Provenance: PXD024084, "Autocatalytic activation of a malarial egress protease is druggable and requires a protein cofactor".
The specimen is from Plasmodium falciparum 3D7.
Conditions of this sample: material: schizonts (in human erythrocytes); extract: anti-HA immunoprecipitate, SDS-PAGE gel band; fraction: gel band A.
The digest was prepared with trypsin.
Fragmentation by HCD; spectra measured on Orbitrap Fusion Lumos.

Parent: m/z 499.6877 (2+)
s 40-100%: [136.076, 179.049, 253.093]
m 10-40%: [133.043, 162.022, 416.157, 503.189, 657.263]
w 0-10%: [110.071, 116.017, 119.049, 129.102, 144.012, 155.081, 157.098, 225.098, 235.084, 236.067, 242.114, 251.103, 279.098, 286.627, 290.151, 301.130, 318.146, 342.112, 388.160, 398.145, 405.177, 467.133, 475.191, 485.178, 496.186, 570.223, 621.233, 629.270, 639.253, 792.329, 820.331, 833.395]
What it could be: {"DHYSPGYC(+57.02)": "99%"}
Error: +0.9 ppm | Bonds covered: 5 of 7 | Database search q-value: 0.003 | Specificity: one end was not made by the enzyme
Annotated peaks: {"179.049": "y1", "342.112": "y2", "496.186": "y4", "253.093": "b2", "416.157": "b3", "503.189": "b4", "657.263": "b6", "820.331": "b7", "235.084": "b2-18", "398.145": "b3-18", "485.178": "b4-18", "639.253": "b6-18", "225.098": "a2", "388.160": "a3", "475.191": "a4", "629.270": "a6", "792.329": "a7", "155.081": "internal PG", "242.114": "internal SPG", "251.103": "internal YS", "301.130": "internal HY", "318.146": "internal PGY", "405.177": "internal YSPG", "110.071": "imm H", "133.043": "imm C(cam)", "136.076": "imm Y"}